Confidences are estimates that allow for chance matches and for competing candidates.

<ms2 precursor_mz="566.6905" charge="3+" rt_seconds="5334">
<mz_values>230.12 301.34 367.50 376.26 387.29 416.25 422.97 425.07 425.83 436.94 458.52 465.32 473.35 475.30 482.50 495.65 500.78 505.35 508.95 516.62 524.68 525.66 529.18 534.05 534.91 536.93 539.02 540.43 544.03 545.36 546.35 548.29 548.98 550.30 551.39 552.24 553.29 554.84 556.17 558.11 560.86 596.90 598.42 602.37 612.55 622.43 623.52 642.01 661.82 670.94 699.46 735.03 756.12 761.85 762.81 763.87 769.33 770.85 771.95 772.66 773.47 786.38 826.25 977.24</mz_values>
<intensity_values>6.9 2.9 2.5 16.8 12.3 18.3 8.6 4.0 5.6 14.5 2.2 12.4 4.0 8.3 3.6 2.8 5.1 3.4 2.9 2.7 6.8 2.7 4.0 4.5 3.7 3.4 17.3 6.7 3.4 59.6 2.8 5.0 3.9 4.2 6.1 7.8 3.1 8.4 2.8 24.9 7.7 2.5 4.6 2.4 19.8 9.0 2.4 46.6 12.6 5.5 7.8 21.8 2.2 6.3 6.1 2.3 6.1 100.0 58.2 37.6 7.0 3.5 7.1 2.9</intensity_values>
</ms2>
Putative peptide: (tmt)-ADK(tmt)VGFFVK(tmt) (confidence 99%)
PTMs: a TMT 6/10/11-plex tag on the N-terminus, a TMT 6/10/11-plex tag on K3 and a TMT 6/10/11-plex tag on K9; Formula: C73[13C]12H135N14[15N]3O18; Calculated monoisotopic mass: 1697.0485 Da; Precursor error: +0.7 ppm; Bond coverage: 8 of 8; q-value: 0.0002; Species: Homo sapiens; Neutral mass: 1697.050 Da; Stretches of unproven order: none
Explained peaks: b1 (301.34); y1 (376.26); b3(2+) (387.29); b2 (416.25); b4(2+) (436.94); b5(2+) (465.32); y2 (475.30); b6(2+) (539.02); b7(2+) (612.55); y3 (622.43); y3+i (623.52); y7(2+) (642.01); b8(2+) (661.82); y8(2+) (699.46)

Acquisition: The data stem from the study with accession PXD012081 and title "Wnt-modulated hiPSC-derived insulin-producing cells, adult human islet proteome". Origin (species): Homo sapiens. Experimental condition: run type: fraction series; material: hiPSC-derived pancreatic endocrine cells and adult pancreatic islets (mixed in TMT pool); extract: basic pH reversed-phase peptide fraction. Digestion protease: trypsin. Note that the data were acquired on Orbitrap Fusion with CID fragmentation. Fragments were measured at unit resolution, so match them within 0.5 m/z.